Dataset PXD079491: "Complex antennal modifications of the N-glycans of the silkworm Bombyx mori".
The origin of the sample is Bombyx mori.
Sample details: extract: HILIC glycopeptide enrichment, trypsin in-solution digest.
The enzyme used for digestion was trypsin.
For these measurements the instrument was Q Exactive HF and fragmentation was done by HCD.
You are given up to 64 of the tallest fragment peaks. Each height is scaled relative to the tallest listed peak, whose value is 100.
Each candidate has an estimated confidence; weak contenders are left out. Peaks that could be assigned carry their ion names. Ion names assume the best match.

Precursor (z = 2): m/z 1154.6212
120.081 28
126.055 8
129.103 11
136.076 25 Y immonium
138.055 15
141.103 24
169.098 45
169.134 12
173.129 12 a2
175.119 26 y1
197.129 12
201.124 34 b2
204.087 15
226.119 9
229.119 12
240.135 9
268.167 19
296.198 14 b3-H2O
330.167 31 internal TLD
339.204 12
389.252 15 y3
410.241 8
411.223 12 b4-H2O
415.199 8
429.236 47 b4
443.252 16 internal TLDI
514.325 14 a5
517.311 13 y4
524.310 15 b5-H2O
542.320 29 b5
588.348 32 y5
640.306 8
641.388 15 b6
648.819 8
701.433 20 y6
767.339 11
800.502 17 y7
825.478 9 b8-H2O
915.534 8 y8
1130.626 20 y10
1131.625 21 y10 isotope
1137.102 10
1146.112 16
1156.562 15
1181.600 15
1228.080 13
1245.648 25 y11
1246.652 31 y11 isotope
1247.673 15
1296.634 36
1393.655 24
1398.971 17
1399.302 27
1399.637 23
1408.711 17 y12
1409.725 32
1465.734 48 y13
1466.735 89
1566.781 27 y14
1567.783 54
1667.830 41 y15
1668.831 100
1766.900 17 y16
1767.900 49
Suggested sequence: VTLDIVTTGYDNTDVIAQTLR
ID confidence: confident
Formula: C100H166N26O36
Theoretical neutral mass: 2307.1958 Da
Bond coverage: 16 of 20
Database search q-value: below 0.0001